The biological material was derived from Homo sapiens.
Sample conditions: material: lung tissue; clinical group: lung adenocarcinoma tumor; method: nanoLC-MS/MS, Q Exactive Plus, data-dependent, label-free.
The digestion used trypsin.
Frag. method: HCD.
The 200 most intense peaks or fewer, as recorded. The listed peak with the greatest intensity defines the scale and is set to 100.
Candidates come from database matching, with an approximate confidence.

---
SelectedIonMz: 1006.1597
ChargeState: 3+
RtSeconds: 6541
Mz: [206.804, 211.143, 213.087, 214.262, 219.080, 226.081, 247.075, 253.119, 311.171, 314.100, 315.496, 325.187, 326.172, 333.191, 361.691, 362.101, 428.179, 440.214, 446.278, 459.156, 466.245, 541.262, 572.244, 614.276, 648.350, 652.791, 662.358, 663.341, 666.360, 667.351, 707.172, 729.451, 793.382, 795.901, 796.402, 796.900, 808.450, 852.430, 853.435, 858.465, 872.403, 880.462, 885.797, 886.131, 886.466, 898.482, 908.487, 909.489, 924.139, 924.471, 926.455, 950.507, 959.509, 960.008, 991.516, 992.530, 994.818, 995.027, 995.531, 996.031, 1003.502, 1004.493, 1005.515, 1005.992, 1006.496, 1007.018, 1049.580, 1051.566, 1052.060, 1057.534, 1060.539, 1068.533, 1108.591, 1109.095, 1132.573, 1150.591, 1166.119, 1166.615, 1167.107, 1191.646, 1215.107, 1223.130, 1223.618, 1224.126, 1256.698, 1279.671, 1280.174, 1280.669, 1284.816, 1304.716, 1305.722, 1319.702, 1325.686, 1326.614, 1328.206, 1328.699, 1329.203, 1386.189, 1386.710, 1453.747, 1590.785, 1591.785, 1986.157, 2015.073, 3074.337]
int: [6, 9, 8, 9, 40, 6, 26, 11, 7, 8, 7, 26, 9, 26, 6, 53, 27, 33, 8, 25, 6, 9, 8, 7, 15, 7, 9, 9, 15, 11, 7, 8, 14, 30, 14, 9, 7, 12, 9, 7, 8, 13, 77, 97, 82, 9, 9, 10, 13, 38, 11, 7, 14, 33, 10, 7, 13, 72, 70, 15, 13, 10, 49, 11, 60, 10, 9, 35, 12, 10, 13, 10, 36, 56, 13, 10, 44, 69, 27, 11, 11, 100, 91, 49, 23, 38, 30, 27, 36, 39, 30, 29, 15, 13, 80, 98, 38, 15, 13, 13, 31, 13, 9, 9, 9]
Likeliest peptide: N(+0.98)MDPLNDNIATLLHQSSDKFVSELWK
Match confidence: 0.99
Could also be: none close
Modifications: deamidation on N1; Bonds covered: 17 of 25; Protein: Myosin-9 (MYH9, P35579); Taxon: Homo sapiens; Measured neutral mass: 3015.457 Da
Identified fragments: internal PL = 211.143, internal DP = 213.087, a2 = 219.080, b2 = 247.075, internal PLN = 325.187, internal DPL = 326.172, y2 = 333.191, b3 = 362.101, internal DPLN = 440.214, y3 = 446.278, b4 = 459.156, internal LHQS = 466.245, b5 = 572.244, y5 = 662.358, y11++ = 663.341, y13++ = 795.901, y13++ isotope = 796.402, y13++ 2nd isotope = 796.900, y14++ = 852.430, y23+++ = 885.797, y23+++ isotope = 886.131, y23+++ 2nd isotope = 886.466, y7 = 908.487, y24+++ = 924.139, y24+++ isotope = 924.471, y16-H2O++ = 950.507, y16++ = 959.509, y17++ = 995.027, y17++ isotope = 995.531, y17++ 2nd isotope = 996.031, y18++ = 1051.566, y18++ isotope = 1052.060, y19++ = 1108.591, y19++ isotope = 1109.095, y20++ = 1166.119, y20++ isotope = 1166.615, y20++ 2nd isotope = 1167.107, y21++ = 1223.130, y22++ = 1279.671, y22++ isotope = 1280.174, y22++ 2nd isotope = 1280.669, y23-NH3++ = 1319.702, y11 = 1325.686, y23++ = 1328.206, y23++ isotope = 1328.699, y23++ 2nd isotope = 1329.203, y12 = 1453.747, y13 = 1590.785, y13 isotope = 1591.785